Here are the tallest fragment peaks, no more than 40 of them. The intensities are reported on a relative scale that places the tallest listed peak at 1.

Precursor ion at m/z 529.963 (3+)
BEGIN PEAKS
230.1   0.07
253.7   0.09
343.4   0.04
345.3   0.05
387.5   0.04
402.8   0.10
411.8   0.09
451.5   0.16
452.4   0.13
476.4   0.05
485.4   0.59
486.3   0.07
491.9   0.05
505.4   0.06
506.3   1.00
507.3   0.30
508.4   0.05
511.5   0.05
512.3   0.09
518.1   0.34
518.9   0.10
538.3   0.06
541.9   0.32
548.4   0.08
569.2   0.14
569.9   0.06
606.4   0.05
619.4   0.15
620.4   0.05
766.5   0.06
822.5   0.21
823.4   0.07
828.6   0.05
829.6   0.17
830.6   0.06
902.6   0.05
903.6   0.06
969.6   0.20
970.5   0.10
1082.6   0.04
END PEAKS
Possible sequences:
#1 (+304.21)-SITTDFIPSFR (0.99)
PTMs: a TMTpro tag on the N-terminus
Chemical formula: C67[13C]7H115N15[15N]2O21
Theoretical neutral mass: 1586.8629 Da
Explained intensity: 64%
Peaks accounted for:
- b5-H2O²⁺, 402.8
- b5²⁺, 411.8
- b6-H2O²⁺, 476.4
- b6²⁺, 485.4
- y8²⁺, 491.9
- b2, 505.4
- y4, 506.3
- y4 isotope, 507.3
- b7²⁺, 541.9
- b3, 606.4
- y5, 619.4
- y5 isotope, 620.4
- y6, 766.5
- b5, 822.5
- b5 isotope, 823.4
- b6, 969.6
- b6 isotope, 970.5
- b7, 1082.6

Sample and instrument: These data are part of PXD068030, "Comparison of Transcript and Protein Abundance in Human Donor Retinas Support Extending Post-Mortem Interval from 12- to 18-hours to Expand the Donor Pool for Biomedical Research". Sample origin: Homo sapiens. Sample details: material: retina (macular punch inferior to fovea); mixed in multiplex: post-mortem interval 12 h and 18 h, 7 donors; fraction: high pH fraction 30% acetonitrile. Protease for the digest: trypsin. Acquisition details: instrument Orbitrap Eclipse, fragmentation CID. Fragments were measured at unit resolution, so match them within 0.5 m/z.